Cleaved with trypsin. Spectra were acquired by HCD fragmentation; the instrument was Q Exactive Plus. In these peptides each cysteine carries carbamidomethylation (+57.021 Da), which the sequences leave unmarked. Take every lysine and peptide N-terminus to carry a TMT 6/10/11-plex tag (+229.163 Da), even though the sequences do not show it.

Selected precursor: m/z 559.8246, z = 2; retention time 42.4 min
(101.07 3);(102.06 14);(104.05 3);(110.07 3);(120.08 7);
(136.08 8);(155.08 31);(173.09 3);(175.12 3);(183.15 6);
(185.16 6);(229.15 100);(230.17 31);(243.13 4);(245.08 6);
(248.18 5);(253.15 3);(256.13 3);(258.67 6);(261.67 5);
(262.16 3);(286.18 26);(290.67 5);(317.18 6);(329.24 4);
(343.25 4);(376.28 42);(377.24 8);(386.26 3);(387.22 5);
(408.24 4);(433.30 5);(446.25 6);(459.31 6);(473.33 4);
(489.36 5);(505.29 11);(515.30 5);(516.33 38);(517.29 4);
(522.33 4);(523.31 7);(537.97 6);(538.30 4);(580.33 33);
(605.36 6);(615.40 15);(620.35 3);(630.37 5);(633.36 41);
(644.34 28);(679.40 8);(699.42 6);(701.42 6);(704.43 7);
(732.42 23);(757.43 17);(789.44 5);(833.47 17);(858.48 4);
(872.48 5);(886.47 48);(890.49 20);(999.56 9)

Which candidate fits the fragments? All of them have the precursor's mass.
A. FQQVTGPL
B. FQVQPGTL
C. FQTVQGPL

Option A, FQQVTGPL. Ion matches (b and y): 9 for A, 4 for B and 6 for C.

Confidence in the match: 99%
Marked peaks: 101.07 -> imm(Q), 120.08 -> imm(F), 229.15 -> y2, 230.17 -> intact tag, 256.13 -> int. TGP, 286.18 -> y3, 377.24 -> b1, 387.22 -> y4, 505.29 -> b2, 605.36 -> a3, 633.36 -> b3, 704.43 -> a4, 732.42 -> b4, 833.47 -> b5, 872.48 -> b6-H2O, 890.49 -> b6